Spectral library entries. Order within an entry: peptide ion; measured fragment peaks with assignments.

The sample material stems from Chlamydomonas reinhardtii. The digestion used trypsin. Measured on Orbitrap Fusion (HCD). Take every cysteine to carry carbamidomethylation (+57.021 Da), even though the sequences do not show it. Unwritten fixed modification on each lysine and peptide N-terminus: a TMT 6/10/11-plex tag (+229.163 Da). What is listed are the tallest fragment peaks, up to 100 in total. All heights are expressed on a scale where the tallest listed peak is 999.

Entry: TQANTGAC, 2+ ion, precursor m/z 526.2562
116.017	25	?
133.043	174	Imm-C(cam)
144.011	10	?
159.077	20	int(TG)
162.022	175	?
179.049	999	y1
198.088	22	int(NT-H2O)
216.098	12	int(NT)
230.117	12	?
230.171	38	cleaved tag
250.086	204	y2
265.661	14	?
300.172	21	?
307.107	38	y3
322.682	26	?
331.219	51	b1
341.690	12	?
350.203	14	?
351.193	29	?
355.196	14	?
355.688	34	?
363.702	13	?
364.201	286	?
370.698	21	?
371.193	15	?
373.206	70	?
378.714	36	?
379.208	44	?
383.706	31	?
384.201	24	?
392.712	117	?
393.704	13	?
401.716	15	?
408.155	28	y4
431.281	14	a2
441.268	11	b2-H2O
458.276	10	?
459.277	154	b2
494.274	20	?
502.321	48	a3
513.289	18	b3-NH3
529.317	11	?
530.315	218	b3
547.341	27	?
616.361	52	a4
643.358	14	?
644.358	342	b4
684.392	13	?
701.386	45	?
717.411	85	a5
727.397	19	b5-H2O
741.374	11	?
745.406	175	b5
757.407	15	?
758.405	56	?
774.433	39	a6
784.417	78	b6-H2O
785.406	84	b6-NH3
801.434	27	?
802.427	592	b6
827.459	23	?
828.445	52	?
844.463	13	?
845.470	237	a7
855.453	35	b7-H2O
856.441	70	b7-NH3
872.464	17	?
873.465	370	b7
P(correct): 0.99